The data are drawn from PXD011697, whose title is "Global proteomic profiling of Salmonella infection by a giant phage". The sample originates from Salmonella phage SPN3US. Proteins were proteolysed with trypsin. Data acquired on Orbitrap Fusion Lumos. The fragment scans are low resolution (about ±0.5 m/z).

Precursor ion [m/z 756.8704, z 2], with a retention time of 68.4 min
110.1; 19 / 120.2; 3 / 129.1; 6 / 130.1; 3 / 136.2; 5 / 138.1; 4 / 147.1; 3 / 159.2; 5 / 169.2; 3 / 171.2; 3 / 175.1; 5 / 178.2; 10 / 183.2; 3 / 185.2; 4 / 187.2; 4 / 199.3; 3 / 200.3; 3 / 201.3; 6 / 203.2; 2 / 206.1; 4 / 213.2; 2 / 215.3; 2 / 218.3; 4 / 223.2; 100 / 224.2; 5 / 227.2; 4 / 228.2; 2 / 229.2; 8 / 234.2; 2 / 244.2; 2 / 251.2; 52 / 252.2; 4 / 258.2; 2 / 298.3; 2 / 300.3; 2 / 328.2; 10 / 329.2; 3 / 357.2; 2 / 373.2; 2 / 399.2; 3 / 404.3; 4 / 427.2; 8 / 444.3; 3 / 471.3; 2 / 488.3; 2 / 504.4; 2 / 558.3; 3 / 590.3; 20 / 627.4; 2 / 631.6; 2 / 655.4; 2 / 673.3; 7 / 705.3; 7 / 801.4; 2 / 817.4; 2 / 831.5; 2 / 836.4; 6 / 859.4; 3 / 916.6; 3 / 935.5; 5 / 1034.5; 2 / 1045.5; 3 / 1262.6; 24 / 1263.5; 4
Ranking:
  HIPMVVMDWGEAK, probability 99%
Formula: C68H105N17O18S2 | Monoisotopic mass: 1511.7265 Da | Error: -0.2 ppm | Matched intensity: 56% | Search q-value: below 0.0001 | Neutral mass: 1511.726 Da | Residues whose order the peaks leave open: H1-I2, P3-M4, G10-E11
Fragment matches: 147.1: y1, 218.3: y2, 404.3: y4, 590.3: y5, 705.3: y6, 836.4: y7, 935.5: y8, 1034.5: y9, 1262.6: y11, 251.2: b2, 129.1: y1-18, 223.2: a2, 159.2: imm(W), 1263.5: y11 iso1